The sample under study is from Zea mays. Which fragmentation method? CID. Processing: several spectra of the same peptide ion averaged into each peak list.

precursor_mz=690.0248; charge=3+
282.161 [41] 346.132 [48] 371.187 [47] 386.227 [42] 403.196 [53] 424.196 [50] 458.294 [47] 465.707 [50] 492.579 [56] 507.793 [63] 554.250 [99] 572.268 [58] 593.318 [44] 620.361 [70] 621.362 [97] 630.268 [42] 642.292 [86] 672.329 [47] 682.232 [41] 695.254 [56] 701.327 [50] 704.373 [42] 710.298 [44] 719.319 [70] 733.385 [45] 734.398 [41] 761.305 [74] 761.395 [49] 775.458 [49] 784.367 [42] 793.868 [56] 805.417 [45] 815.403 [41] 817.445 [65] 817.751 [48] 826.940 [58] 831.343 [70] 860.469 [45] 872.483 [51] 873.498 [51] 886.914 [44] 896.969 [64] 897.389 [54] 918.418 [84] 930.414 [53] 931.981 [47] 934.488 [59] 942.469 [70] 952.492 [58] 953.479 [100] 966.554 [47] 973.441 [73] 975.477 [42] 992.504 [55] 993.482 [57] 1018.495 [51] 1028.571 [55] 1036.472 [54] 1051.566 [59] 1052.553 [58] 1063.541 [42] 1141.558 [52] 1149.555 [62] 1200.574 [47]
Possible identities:
* EQLSNFQAVVFTDISIEK [strong]
Order taken from the database: E1-L3, S4-N5, Q7-A8, D13-K18
Ions assigned:
  371.187 b3
  554.250 b5-H2O
  572.268 b5
  701.327 b6-H2O
  704.373 y6
  719.319 b6
  805.417 y7
  896.969 y16-H2O++
  918.418 b8
  934.488 y8-H2O
  952.492 y8
  1051.566 y9
  1052.553 y9 13C